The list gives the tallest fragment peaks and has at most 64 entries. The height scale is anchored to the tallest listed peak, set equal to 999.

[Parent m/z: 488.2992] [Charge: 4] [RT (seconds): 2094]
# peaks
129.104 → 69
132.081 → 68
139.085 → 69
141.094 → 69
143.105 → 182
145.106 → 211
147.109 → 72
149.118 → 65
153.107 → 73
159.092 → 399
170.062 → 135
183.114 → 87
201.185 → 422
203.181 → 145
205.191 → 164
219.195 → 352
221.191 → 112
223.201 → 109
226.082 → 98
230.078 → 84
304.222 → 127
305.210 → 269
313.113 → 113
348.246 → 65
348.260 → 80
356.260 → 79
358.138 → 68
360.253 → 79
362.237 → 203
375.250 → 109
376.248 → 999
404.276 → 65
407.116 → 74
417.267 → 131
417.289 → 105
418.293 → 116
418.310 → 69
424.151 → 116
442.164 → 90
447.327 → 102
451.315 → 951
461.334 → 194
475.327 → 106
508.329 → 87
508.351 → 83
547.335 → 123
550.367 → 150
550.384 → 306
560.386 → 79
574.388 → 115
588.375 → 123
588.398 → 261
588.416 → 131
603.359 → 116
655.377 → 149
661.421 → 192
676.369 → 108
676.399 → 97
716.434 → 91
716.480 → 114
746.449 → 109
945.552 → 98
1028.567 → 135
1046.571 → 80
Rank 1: [+304.2054]-ALVQNDTLLQVK[+304.2054]
Match confidence: 90%
Also possible: nothing close
Modified residues: an iTRAQ 8-plex tag on the N-terminus and an iTRAQ 8-plex tag on K12
Mass error: -4.8 ppm
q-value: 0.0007
Source protein: H15 domain-containing protein (H1-10, A0ABI7WWL9)
Measured neutral mass: 1949.168 Da
Assigned peaks: intact tag at 305.210 | b1 at 376.248 | y1 at 451.315 | a2 at 461.334 | y2 at 550.384 | b3 at 588.398 | y3-NH3 at 661.421 | b7-H2O at 1028.567 | b7 at 1046.571

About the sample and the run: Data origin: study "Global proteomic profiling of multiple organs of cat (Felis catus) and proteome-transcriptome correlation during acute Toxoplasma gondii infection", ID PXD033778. Organism of origin: Felis catus. Recorded for this sample: time: 7 days post-infection. Protein cleavage by trypsin. MS used: TripleTOF 5600.